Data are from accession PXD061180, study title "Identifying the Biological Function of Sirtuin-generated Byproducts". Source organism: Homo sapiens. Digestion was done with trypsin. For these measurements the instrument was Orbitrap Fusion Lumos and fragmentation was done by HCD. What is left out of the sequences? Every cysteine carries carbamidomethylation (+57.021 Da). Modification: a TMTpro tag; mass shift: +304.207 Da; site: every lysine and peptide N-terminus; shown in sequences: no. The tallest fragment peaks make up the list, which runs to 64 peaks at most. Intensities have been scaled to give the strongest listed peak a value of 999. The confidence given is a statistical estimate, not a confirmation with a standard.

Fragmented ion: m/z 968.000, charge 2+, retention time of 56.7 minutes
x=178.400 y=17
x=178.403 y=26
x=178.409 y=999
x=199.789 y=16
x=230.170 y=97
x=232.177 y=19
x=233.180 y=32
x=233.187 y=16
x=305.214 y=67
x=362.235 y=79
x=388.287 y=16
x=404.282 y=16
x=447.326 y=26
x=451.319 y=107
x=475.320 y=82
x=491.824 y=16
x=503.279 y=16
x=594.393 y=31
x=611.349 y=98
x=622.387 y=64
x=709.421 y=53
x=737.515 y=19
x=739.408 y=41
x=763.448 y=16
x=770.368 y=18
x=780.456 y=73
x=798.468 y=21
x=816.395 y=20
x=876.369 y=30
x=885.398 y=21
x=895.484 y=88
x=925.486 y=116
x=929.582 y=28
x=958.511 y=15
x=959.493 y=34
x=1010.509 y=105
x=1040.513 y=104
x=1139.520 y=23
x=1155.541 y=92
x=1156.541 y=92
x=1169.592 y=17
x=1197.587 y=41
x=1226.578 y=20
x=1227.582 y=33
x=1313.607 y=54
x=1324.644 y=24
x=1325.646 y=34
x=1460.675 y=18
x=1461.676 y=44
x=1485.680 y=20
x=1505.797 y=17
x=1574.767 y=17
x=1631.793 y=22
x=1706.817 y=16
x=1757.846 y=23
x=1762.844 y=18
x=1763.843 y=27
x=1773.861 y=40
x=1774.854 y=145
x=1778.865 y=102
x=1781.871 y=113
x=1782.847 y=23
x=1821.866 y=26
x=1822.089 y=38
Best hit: GLFSAN(deam)DWQCK (99%)
Molecular formula: C74[13C]14H133N17[15N]4O25S; Theoretical neutral mass: 1933.9853 Da; Bonds covered: 10 of 10; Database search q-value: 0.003; Source protein: Zinc finger Ran-binding domain-containing protein 2 (ZRANB2, O95218); Position in protein: 62-72; Protein's organism: Homo sapiens; Observed mass: 1933.985 Da; Residues the ladder does not order: none
Fragment matches: 925.486 is y4; 451.319 is y1; 1010.509 is b7; 1040.513 is y5; 611.349 is y2; 1156.541 is y6 isotope; 1155.541 is y6; 895.484 is b6; 475.320 is b2; 362.235 is b1; 780.456 is b5; 305.214 is cleaved tag; 622.387 is b3; 1313.607 is y8; 709.421 is b4; 739.408 is y3; 1325.646 is b9 isotope; 959.493 is precursor-NH3++; 594.393 is a3; 447.326 is a2; 1324.644 is b9; 1226.578 is y7; 1460.675 is y9